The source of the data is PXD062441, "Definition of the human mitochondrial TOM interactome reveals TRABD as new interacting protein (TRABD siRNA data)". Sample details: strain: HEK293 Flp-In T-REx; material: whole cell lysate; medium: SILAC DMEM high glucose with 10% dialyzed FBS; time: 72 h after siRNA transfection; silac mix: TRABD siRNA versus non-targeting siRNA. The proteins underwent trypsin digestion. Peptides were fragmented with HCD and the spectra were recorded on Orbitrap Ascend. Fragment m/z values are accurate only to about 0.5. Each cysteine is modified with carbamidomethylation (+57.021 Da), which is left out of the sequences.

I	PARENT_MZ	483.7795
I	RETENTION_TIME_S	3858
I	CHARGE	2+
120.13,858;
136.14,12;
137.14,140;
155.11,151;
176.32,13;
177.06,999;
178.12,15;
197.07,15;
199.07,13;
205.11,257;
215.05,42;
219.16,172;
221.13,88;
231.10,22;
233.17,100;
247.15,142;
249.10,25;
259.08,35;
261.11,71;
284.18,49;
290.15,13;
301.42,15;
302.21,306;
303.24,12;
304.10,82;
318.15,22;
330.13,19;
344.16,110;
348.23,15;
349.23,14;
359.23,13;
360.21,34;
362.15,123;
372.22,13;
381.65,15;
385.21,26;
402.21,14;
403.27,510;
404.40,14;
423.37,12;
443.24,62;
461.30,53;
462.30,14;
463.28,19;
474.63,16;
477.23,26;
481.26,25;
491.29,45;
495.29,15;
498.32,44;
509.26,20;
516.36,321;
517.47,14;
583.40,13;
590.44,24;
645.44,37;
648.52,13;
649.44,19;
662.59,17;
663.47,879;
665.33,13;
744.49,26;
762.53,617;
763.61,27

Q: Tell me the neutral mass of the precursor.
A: The m/z less the proton mass (1.00728), all multiplied by 2, is 965.544 Da.

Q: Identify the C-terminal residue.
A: Lysine, i.e. K.

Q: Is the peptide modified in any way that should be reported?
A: Yes, the peptide bears a heavy SILAC label on K8.

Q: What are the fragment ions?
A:
- 155.11: y1+ +K[Label:13C(6)15N(2)]
- 302.21: y2+ +F
- 403.27: y3+ +T
- 516.36: y4+ +I
- 663.47: y5+ +F
- 762.53: y6+ +V
- 205.11: b2+ +GF
- 304.10: b3+ +V
- 137.14: y1-H2O+
- 284.18: y2-H2O+
- 385.21: y3-H2O+
- 498.32: y4-H2O+
- 645.44: y5-H2O+
- 744.49: y6-H2O+
- 177.06: a2+
- 120.13: immonium F
- 404.40: y3+ isotope
- 517.47: y4+ isotope
- 763.61: y6+ isotope

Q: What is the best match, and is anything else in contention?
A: GFVFITFK[Label:13C(6)15N(2)] (high, 99%)

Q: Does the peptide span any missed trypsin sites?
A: None.

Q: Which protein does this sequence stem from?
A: Heterogeneous nuclear ribonucleoprotein A/B (HNRNPAB, Q99729), residues 196 to 203.

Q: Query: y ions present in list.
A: y1, y2, y3, y4, y5 and y6.

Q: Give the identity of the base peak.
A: Assignment for m/z 177.06: a2+, i.e. the first 2 residues (GF), charge 1+, minus CO.